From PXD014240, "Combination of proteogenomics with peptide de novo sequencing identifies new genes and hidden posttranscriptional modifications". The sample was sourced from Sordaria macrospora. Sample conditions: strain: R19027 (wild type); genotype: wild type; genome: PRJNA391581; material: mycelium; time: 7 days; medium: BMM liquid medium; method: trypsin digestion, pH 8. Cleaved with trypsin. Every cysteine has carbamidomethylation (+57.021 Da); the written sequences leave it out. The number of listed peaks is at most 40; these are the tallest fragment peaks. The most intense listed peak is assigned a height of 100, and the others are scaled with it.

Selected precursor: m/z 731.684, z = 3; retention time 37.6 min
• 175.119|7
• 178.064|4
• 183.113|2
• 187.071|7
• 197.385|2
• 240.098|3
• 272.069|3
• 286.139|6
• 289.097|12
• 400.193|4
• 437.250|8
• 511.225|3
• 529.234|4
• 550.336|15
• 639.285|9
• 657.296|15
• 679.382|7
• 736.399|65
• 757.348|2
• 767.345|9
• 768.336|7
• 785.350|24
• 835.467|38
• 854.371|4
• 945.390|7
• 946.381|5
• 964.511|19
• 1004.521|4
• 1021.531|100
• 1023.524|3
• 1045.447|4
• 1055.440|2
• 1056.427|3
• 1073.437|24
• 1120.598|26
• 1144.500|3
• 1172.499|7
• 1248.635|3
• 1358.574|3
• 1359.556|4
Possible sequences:
- ENREQQCQVGEVGEIYVR [firm]
Modified residues: only the fixed ones | Chemical formula: C90H145N29O33S | Theoretical neutral mass: 2192.0280 Da | Explained intensity: 91% | Bonds covered: 14 of 17 | Order not shown by the fragments: E1-R3, Y16-V17
Annotated peaks: 1021.531 (y9+) | 736.399 (y6+) | 835.467 (y7+) | 1120.598 (y10+) | 785.350 (b6+) | 1073.437 (b8+) | 964.511 (y8+) | 550.336 (y4+) | 657.296 (b5+) | 289.097 (internal-QC) | 767.345 (b6-H2O+) | 639.285 (b5-H2O+) | 437.250 (y3+) | 175.119 (y1+) | 768.336 (b6-NH3+) | 1172.499 (b9+) | 679.382 (y5+) | 945.390 (b7+) | 187.071 (internal-GE) | 286.139 (internal-VGE) | 400.193 (b3+) | 1045.447 (a8+) | 529.234 (b4+) | 511.225 (b4-H2O+) | 1056.427 (b8-NH3+) | 1358.574 (b11+) | 1055.440 (b8-H2O+)